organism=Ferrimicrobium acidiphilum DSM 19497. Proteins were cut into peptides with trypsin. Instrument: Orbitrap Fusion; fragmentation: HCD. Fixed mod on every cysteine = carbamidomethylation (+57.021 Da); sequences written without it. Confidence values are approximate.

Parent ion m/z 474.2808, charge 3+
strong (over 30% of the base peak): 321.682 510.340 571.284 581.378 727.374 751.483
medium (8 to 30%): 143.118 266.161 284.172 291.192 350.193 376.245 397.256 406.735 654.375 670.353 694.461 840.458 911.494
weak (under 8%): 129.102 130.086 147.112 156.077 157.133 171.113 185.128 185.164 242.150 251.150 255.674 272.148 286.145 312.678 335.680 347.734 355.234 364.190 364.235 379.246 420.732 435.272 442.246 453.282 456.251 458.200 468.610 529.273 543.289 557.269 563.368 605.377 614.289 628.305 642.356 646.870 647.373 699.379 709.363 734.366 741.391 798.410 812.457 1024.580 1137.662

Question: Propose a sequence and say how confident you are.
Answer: LGRDEVGLAIIHK
ID confidence: very strong
Not ruled out: -

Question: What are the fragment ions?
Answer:
mz,ion
147.11,y1 +K
284.17,y2 +H
397.26,y3 +I
510.34,y4 +I
255.67,y4²⁺
581.38,y5 +A
291.19,y5²⁺
694.46,y6 +L
347.73,y6²⁺
751.48,y7 +G
376.25,y7²⁺
654.38,y12²⁺
171.11,b2 +LG
571.28,b5 +RDE
286.15,b5²⁺
670.35,b6 +V
335.68,b6²⁺
727.37,b7 +G
364.19,b7²⁺
840.46,b8 +L
420.73,b8²⁺
911.49,b9 +A
456.25,b9²⁺
1024.58,b10 +I
1137.66,b11 +I
129.10,y1-H2O
130.09,y1-NH3
266.16,y2-H2O
379.25,y3-H2O
709.36,b7-H2O
143.12,a2
543.29,a5
642.36,a6
699.38,a7
468.61,p-NH3³⁺
157.13,internal-LA-CO
185.13,internal-LA
242.15,internal-GLA
251.15,internal-IH
355.23,internal-GLAI
364.24,internal-IIH
435.27,internal-AIIH
458.20,internal-GRDE

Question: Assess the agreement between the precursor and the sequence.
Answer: Calc. m/z 474.2805, error +0.5 ppm.

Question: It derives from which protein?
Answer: Translation initiation factor IF-2 (infB, A0A0D8FYI4), residues 742 to 754.

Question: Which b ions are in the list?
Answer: b2, b5, b6, b7, b8, b9, b10 and b11.